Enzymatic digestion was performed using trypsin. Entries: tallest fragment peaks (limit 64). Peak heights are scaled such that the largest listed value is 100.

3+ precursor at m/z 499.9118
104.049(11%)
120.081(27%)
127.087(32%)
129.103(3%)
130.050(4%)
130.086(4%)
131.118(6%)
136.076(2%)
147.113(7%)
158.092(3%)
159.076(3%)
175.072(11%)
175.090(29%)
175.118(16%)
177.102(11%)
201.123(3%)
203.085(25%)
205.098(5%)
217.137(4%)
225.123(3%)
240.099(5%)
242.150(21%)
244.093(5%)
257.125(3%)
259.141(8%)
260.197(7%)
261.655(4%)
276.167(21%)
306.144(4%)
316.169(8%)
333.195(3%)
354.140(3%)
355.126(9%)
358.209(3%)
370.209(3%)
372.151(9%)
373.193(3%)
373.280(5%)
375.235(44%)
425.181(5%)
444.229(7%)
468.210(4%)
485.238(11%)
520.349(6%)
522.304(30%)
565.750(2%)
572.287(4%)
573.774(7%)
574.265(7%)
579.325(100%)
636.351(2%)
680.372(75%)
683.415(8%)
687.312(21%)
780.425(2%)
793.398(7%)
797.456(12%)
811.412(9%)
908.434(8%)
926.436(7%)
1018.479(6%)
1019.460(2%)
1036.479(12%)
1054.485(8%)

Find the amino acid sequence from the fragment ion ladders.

The neutral mass calculated from the precursor m/z 499.9118 and charge 3+ is 1496.714 Da.

y series | from C-terminus | start H2O + H+ (19.018):
y1 175.118: +156.100 = R
y2 276.167: +101.049 = T
y3 375.235: +99.068 = V
y4 522.304: +147.069 = F
y5 579.325: +57.021 = G
y6 680.372: +101.047 = T
y7 811.412: +131.040 = M
y8 926.436: +115.024 = D
Going from the last y ion to the whole peptide (MH+): 571.28 = a gap of unknown composition

b series | from N-terminus | start H+ (1.007):
b2 203.085: +202.078 = a gap that may be A + M, or D + S, or T + T (this step gives no order)
b3 316.169: +113.084 = L/I
b4 444.229: +128.060 = Q
b5 572.287: +128.058 = Q
b6 687.312: +115.025 = D

These steps get as far as [202.078 Da]LQQDMTGFVTR, leaving the gaps open. Any L could be I.

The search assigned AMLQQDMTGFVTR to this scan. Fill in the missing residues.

AM accounts for the 202.078 gap (calc. 202.078).
The whole peptide comes to 1496.712 Da, against 1496.714 measured.

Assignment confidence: 0.99
Fragment annotation:
y5: 579.33
y6: 680.37
y3: 375.24
y4: 522.30
a2: 175.09
immonium F: 120.08
b2: 203.09
b6: 687.31
y2: 276.17
internal LQ: 242.15
y1: 175.12
y9-H2O: 1036.48
internal LQQD: 485.24
internal GF-CO: 177.10
internal QQD: 372.15
y7: 811.41
y2-NH3: 259.14
b3: 316.17
y8-H2O: 908.43
b4: 444.23
y7-H2O: 793.40
y8: 926.44
internal GF: 205.10
internal QD: 244.09
internal TGF: 306.14
y4²⁺: 261.66
b5: 572.29
y1-NH3: 158.09
internal QQ: 257.13
internal LQQ: 370.21
internal TG: 159.08
internal MLQ: 373.19
y3-NH3: 358.21
internal VT: 201.12
Probably co-isolated: DSNYFLLK/2 at m/z 500.26, with y1 147.11, y2 260.20, y3 373.28, y4 520.35, y5 683.42, y6 797.46